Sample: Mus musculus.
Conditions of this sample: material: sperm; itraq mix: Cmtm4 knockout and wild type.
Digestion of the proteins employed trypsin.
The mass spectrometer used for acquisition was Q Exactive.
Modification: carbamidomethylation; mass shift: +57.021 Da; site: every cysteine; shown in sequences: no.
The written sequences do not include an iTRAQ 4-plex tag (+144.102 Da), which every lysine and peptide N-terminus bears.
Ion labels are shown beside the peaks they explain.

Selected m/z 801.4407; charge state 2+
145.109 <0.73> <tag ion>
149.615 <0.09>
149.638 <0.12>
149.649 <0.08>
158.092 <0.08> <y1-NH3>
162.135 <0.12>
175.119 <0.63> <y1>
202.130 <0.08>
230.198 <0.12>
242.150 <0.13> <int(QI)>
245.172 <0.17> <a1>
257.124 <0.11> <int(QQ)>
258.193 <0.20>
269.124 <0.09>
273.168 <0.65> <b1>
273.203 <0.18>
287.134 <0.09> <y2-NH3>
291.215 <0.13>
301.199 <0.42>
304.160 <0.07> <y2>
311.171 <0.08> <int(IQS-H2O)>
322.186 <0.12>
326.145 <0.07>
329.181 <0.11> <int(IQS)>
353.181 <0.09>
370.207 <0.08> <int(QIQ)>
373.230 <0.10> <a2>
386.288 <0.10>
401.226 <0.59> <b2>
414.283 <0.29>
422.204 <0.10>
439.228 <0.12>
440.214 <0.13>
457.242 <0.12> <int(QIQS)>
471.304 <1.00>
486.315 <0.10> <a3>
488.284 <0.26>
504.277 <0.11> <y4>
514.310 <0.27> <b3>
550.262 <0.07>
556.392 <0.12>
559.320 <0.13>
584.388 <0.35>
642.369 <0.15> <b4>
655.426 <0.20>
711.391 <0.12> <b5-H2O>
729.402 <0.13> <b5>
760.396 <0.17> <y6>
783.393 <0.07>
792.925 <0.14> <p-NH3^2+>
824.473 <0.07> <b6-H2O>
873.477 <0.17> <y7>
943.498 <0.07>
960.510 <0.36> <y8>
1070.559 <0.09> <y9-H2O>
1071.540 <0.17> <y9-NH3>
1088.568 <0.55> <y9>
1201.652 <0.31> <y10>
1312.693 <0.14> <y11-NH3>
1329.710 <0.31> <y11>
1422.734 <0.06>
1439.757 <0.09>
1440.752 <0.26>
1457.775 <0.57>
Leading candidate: QQIQSIQQSIER [almost certain, 99%]
Theoretical neutral mass: 1600.8655 Da | Matched intensity: 55% | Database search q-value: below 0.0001 | Taxon: Mus musculus | Stretches of unproven order: S9-I10